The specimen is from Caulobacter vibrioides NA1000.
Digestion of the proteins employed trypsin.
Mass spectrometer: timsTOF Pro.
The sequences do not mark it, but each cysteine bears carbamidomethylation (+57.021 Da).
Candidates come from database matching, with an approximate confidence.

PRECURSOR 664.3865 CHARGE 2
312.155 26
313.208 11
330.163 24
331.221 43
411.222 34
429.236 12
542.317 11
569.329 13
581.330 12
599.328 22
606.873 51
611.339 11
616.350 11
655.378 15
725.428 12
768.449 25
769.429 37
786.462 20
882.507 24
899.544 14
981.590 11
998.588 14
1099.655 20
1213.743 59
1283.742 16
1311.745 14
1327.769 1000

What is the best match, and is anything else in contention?
DLTVLGLGLDRR [firm, 99%]

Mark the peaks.
b3-H2O 312.155; y2-H2O 313.208; b3 330.163; y2 331.221; b4-H2O 411.222; b4 429.236; b5 542.317; b6-H2O 581.330; b6 599.328; y11^2+ 606.873; y5 616.350; precursor-H2O^2+ 655.378; y7-H2O 768.449; y7-NH3 769.429; y7 786.462; y8-NH3 882.507; y8 899.544; y9-NH3 981.590; y10 1099.655; precursor 1327.769

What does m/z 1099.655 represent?
The ion observed at m/z 1099.655 is y10. It represents the last 10 residues (TVLGLGLDRR), charge 1+.